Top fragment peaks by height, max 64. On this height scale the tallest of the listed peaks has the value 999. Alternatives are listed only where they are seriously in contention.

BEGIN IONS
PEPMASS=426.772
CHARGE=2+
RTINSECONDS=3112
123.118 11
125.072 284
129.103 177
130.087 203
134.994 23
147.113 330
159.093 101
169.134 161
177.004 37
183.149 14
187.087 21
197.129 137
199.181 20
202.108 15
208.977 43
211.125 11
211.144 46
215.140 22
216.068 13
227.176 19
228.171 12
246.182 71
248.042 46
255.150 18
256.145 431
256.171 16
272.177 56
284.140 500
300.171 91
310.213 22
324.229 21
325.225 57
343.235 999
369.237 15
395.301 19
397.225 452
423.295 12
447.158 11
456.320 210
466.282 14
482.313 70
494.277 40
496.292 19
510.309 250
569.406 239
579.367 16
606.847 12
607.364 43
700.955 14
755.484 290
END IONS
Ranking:
1. PWLLPVK (99%)
Mods: none
Calculated monoisotopic mass: 851.5269 Da
Intensity explained: 88%
Protein match: Arrestin domain-containing protein 3 (ARRDC3, Q96B67)
Taxon: Homo sapiens
Measured neutral mass: 851.529 Da
Order not shown by the fragments: none
Interpreted peaks: 129.103 [y1-H2O]; 130.087 [y1-NH3]; 147.113 [y1]; 159.093 [immonium W]; 169.134 [int. PV-CO]; 183.149 [int. LP-CO]; 197.129 [int. PV]; 199.181 [int. LL-CO]; 211.144 [int. LP]; 227.176 [int. LL]; 228.171 [y2-H2O]; 246.182 [y2]; 256.145 [a2]; 272.177 [int. WL-CO]; 284.140 [b2]; 300.171 [int. WL]; 310.213 [int. LPV]; 324.229 [int. LLP]; 325.225 [y3-H2O]; 343.235 [y3]; 397.225 [b3]; 423.295 [int. LLPV]; 456.320 [y4]; 482.313 [a4]; 510.309 [b4]; 569.406 [y5]; 579.367 [a5]; 607.364 [b5]; 755.484 [y6]

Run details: The sample material stems from Homo sapiens. Digestion: trypsin. Fragmentation was done with HCD.